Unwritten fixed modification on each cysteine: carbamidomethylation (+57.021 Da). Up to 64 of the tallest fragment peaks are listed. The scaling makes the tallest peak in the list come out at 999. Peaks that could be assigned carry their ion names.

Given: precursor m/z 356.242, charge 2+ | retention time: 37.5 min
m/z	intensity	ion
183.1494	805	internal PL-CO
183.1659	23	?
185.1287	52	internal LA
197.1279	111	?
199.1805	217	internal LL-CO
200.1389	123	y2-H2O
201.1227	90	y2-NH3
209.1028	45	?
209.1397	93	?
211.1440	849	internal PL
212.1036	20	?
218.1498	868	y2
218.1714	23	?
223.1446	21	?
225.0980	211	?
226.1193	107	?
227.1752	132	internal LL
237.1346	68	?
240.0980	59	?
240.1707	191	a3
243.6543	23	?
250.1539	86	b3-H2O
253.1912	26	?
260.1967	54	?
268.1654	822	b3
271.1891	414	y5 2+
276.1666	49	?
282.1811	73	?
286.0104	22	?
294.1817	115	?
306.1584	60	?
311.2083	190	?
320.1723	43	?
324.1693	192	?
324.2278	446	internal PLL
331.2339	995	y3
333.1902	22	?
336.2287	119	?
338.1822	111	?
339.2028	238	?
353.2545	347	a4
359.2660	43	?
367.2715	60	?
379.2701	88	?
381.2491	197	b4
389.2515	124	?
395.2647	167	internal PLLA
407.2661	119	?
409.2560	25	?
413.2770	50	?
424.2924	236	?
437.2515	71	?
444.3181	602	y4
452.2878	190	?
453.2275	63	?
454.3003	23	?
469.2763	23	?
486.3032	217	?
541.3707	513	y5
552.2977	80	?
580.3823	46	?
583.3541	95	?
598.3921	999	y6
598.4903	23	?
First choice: LGPLLAK
Reliability: almost certain, 99%
Also possible: none in contention
PTMs: none
Formula: C34H62N8O8
Calculated monoisotopic mass: 710.4691 Da
Explained intensity: 71%
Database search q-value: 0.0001
Order taken from the database: A6-K7

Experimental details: This one is from Leishmania mexicana MHOM/GT/2001/U1103. Experimental condition: strain: MHOM/GT/2001/U1103 Cas9 T7; material: flagellar skeletons (axonemes) of promastigotes; genotype: parental (Cas9 T7); extract: detergent- and salt-insoluble flagellar skeleton fraction. Proteolysis: trypsin. The spectra come from Q Exactive, and fragmentation was by HCD.